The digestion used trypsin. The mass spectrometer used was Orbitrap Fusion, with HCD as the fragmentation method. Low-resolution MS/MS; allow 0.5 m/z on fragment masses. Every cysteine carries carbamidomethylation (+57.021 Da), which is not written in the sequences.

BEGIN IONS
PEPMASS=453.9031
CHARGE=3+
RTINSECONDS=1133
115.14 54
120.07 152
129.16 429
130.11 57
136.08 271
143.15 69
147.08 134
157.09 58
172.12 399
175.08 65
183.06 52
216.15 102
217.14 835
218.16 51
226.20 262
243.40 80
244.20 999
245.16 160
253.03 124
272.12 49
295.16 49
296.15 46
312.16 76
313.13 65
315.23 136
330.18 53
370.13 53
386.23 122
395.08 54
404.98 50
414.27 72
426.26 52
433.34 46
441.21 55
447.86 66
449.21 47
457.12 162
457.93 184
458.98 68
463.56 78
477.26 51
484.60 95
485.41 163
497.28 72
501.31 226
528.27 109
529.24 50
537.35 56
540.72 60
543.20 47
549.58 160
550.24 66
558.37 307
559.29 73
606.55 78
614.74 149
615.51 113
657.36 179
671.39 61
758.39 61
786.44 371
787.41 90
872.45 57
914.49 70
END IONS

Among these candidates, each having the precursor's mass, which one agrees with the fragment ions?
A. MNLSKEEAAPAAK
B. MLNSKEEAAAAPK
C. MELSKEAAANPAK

Selected: B, MLNSKEEAAAAPK. Matched fragment ions of the b and y series: 11 for A, 13 for B and 8 for C.

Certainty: 0.99
Fragment assignments: y1-H2O 129.16, y1 147.08, a2 217.14, y2-H2O 226.20, y2 244.20, y3 315.23, y4 386.23, y9++ 457.93, y10++ 501.31, y6 528.27, y6 13C 529.24, y11++ 558.37, y12++ 614.74, y7 657.36, y8 786.44, y8 13C 787.41, y9 914.49